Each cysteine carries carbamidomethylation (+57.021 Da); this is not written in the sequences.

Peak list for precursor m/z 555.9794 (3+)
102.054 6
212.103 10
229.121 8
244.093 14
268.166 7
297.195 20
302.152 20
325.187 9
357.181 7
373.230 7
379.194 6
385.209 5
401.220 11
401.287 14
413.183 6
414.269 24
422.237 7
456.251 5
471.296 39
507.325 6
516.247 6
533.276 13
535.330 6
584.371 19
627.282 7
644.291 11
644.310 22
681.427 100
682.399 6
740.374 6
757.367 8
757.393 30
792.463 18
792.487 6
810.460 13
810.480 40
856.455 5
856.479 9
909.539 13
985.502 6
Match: MGLVDQLVEPLGPGIK
Assignment confidence: high, 99%
Close rivals: n/a
Chemical formula: C75H128N18O22S
Theoretical neutral mass: 1664.9171 Da
Precursor error: -0.5 ppm
Share of listed intensity explained: 79%
Bond coverage: 10 of 15
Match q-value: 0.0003
Source protein: Trifunctional enzyme subunit alpha, mitochondrial (Hadha, Q8BMS1)
Protein positions: 215-230
Observed mass: 1664.916 Da
Assignments: 414.27 y_4 | 471.30 y_5 | 584.37 y_6 | 681.43 y_7 | 810.48 y_8 | 909.54 y_9 | 302.15 b_3 | 401.22 b_4 | 516.25 b_5 | 644.31 b_6 | 757.39 b_7 | 856.46 b_8 | 985.50 b_9 | 792.46 y_8-H2O | 627.28 b_6-NH3 | 373.23 a_4 | 212.10 GPG internal | 229.12 VE internal | 244.09 DQ internal | 268.17 PLG internal | 325.19 LGPG internal | 357.18 DQL internal | 385.21 GLVD internal | 422.24 PLGPG internal | 456.25 LVDQ internal | 535.33 PLGPGI internal | 102.05 E immonium

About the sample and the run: Organism: Mus musculus. Experimental condition: run type: fraction series; material: cardiac mitochondria; extract: SDS-PAGE in-gel tryptic digest. The enzyme used for digestion was trypsin. Spectrometer: TripleTOF 5600.